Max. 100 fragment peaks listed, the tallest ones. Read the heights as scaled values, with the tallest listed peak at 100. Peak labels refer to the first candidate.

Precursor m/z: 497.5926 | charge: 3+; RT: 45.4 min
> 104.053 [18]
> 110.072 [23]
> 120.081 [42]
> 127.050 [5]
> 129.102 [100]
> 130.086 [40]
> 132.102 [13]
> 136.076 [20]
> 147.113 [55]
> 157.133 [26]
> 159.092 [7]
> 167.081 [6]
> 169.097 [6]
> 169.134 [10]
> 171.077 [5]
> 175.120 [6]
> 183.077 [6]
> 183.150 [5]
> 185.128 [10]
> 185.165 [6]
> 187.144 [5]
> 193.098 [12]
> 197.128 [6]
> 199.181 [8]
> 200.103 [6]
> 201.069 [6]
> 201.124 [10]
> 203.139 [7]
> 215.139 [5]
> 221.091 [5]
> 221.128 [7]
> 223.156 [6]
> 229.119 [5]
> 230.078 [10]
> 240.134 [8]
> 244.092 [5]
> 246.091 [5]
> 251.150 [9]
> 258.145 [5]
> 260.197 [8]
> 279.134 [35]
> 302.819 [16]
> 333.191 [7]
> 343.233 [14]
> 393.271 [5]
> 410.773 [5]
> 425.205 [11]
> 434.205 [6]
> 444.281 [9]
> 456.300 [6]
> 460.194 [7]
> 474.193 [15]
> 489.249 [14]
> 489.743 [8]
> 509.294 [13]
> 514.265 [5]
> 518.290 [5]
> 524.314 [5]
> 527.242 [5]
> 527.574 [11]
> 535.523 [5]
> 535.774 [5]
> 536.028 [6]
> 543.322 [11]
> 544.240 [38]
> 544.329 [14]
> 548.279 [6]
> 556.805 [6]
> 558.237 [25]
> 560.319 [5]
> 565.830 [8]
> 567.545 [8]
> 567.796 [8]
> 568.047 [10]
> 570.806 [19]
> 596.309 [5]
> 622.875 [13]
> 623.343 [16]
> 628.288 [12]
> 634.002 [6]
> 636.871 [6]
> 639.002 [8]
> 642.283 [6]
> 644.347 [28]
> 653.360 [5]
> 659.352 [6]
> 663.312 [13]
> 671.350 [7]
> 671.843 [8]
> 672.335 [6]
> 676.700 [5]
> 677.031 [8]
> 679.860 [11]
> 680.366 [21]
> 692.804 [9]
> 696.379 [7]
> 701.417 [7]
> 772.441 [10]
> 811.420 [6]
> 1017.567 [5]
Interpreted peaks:
147.113: y1
1017.567: y9
565.830: y10++
623.343: y11++
680.366: y12++
246.091: b2
129.102: y1-H2O
130.086: y1-NH3
258.145: y2-NH3
104.053: M immonium
Best match: MNDLSEIRSVAQK (highly likely)
Elemental formula: C61H107N19O22S | Calculated mass: 1489.7559 Da | Precursor mass error: +0.1 ppm | Share of listed intensity explained: 24% | Cleavages seen: 5 of 12 | Protein: Phosphatidylinositide phosphatase SAC2 (Inpp5f, Q8CDA1) | Residues: 972-984 | Taxon: Mus musculus

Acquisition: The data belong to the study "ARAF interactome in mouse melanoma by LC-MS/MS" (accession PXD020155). Sample organism: Mus musculus. Sample conditions: strain: NRAS-mutated mouse melanoma cells; material: cultured melanoma cells; medium: HAM F-12 with 10% fetal bovine serum; extract: anti-ARAF immunoprecipitation, on-bead tryptic digest. Cleaved with trypsin. These are HCD spectra acquired on Q Exactive HF-X.